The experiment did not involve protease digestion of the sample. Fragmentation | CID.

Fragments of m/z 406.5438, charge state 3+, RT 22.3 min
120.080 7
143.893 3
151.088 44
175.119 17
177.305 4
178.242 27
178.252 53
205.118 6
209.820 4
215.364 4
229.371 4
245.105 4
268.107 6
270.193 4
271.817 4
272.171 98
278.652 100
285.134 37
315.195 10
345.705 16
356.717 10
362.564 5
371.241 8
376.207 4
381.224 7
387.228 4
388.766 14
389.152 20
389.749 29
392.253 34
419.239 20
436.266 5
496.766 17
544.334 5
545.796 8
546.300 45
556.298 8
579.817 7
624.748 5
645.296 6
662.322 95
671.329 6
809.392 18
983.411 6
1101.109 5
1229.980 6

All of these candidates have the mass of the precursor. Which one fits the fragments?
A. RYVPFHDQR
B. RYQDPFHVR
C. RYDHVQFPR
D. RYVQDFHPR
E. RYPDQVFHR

Final answer: D, RYVQDFHPR. b and y ions matched to peaks: 2 for A, 1 for B, 4 for C, 9 for D and 1 for E.

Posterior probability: 0.99
Matched peaks: F immonium 120.080, y1 175.119, y3++ 205.118, y2 272.171, y4++ 278.652, internal FH 285.134, b3 419.239, y4 556.298, b5-NH3 645.296, b5 662.322, y5 671.329, b6 809.392